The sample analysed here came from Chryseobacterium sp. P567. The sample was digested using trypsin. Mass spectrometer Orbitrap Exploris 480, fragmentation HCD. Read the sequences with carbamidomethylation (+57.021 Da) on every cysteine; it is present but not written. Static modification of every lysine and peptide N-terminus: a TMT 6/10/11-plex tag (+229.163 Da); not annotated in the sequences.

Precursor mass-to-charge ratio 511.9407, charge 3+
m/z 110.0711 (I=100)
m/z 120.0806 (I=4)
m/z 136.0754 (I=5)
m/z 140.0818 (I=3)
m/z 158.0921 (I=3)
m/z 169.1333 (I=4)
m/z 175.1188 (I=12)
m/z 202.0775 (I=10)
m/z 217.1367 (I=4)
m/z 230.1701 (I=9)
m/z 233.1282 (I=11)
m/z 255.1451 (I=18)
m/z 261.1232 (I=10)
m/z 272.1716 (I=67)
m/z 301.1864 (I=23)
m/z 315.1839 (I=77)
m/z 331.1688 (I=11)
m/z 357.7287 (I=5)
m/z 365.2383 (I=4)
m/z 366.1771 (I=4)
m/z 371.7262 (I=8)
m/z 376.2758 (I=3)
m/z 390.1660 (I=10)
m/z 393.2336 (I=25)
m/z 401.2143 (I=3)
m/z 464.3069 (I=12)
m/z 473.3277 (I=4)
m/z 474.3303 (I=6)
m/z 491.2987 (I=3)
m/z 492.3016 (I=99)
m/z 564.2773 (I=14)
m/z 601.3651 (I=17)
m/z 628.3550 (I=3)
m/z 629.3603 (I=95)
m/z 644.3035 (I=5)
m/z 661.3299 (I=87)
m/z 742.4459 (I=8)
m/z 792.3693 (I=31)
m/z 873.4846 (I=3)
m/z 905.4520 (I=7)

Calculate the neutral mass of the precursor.
By the relation M = (m/z − 1.00728) × 3, M is 1532.800 Da.

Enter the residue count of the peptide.
10 residues.

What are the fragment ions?
110.0711: imm. H
136.0754: imm. Y
158.0921: y1-NH3
175.1188: y1
230.1701: tag ion
233.1282: PY-CO internal
255.1451: y2-NH3
261.1232: PY internal
272.1716: y2
315.1839: b3^2+
331.1688: y5^2+
365.2383: a1
371.7262: b4^2+
390.1660: PYE internal
393.2336: b1
401.2143: y3
464.3069: a2
492.3016: b2
564.2773: y4
601.3651: a3
629.3603: b3
644.3035: y5-NH3
661.3299: y5
742.4459: b4
792.3693: y6
873.4846: b5
905.4520: y7

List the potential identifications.
1. YVHIMPYEPR - 99%

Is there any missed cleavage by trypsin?
None present.